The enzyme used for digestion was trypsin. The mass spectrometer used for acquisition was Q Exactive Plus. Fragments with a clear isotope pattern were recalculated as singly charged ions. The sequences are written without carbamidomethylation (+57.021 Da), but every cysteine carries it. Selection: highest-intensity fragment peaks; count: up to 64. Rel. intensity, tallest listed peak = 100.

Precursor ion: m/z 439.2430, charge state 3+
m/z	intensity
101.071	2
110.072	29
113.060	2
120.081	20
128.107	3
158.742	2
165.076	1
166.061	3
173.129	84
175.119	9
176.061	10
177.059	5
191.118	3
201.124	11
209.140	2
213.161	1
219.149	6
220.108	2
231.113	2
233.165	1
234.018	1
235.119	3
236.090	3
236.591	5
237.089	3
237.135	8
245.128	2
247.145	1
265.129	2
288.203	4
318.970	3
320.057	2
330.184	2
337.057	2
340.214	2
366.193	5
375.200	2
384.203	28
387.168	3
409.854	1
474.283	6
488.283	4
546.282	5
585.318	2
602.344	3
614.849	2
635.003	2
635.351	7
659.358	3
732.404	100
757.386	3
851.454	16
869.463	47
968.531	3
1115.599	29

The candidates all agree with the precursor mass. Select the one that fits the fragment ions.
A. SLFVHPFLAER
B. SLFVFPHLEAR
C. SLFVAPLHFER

Which one? A, SLFVHPFLAER.

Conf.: near certain
Annotation:
| m/z | ion |
|---|---|
| 175.119 | y(1)+ |
| 375.200 | y(3)+ |
| 488.283 | y(4)+ |
| 635.351 | y(5)+ |
| 732.404 | y(6)+ |
| 869.463 | y(7)+ |
| 968.531 | y(8)+ |
| 1115.599 | y(9)+ |
| 614.849 | y(10)++ |
| 201.124 | b(2)+ |
| 851.454 | y(7)-H2O+ |
| 330.184 | b(3)-H2O+ |
| 173.129 | a(2)+ |
| 209.140 | int. VH-CO |
| 219.149 | int. FV-CO |
| 235.119 | int. HP |
| 237.135 | int. VH |
| 245.128 | int. PF |
| 247.145 | int. FV |
| 384.203 | int. FVH |
| 110.072 | H immonium |
| 120.081 | F immonium |